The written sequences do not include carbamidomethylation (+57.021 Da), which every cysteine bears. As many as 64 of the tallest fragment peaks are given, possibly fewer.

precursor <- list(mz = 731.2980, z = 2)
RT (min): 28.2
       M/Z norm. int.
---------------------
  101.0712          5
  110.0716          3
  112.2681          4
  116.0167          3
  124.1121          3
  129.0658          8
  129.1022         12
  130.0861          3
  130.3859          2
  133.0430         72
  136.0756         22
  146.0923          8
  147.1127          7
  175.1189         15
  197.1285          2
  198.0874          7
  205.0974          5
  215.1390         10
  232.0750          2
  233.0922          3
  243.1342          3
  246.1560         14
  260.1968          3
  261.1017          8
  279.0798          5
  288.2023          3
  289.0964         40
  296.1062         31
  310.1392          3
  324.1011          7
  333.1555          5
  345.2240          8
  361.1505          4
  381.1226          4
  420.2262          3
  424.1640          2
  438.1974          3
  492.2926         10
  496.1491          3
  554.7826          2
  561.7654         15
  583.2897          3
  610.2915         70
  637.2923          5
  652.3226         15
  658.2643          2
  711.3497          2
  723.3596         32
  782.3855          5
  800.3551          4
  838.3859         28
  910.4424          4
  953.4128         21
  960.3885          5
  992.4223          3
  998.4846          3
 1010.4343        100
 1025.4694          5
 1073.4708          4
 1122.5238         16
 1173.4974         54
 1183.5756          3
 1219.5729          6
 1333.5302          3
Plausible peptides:
- GACYGDDACFVAR, 99%
Mods: only the fixed ones | Molecular formula: C60H88N18O21S2 | Intensity explained: 66% | Bonds covered: 11 of 12 | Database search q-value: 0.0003 | Source protein: Protein phosphatase PTC7 homolog (PPTC7, Q8NI37) | Position in protein: 55-67 | Species: Homo sapiens | Residues whose order the peaks leave open: G1-A2
Fragment annotation:
101.0712 → a2
129.0658 → b2
133.0430 → imm C(cam)
136.0756 → imm Y
175.1189 → y1
232.0750 → internal AC
246.1560 → y2
261.1017 → a3
289.0964 → b3
296.1062 → internal CY-CO
324.1011 → internal CY
345.2240 → y3
381.1226 → internal CYG
492.2926 → y4
496.1491 → internal CYGD
652.3226 → y5
658.2643 → y11-H2O++
723.3596 → y6
838.3859 → y7
953.4128 → y8
992.4223 → y9-H2O
1010.4343 → y9
1173.4974 → y10
1333.5302 → y11
Probably mixed in: ELPPDQAQYCIK, 2+, precursor 731.36. Ions: y1 147.1127, b2 243.1342, y2 260.1968, y3 420.2262, y4 583.2897, y5 711.3497, y6 782.3855, y7 910.4424, y8 1025.4694, y9 1122.5238, y10 1219.5729

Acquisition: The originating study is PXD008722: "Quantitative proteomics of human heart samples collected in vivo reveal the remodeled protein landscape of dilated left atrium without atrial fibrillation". This sample is of Homo sapiens origin. The sample: material: right atrium biopsy; clinical group: mitral valve regurgitation; fraction: 7. The proteins underwent trypsin digestion. Instrument used: Q Exactive. Fragmentation used: HCD.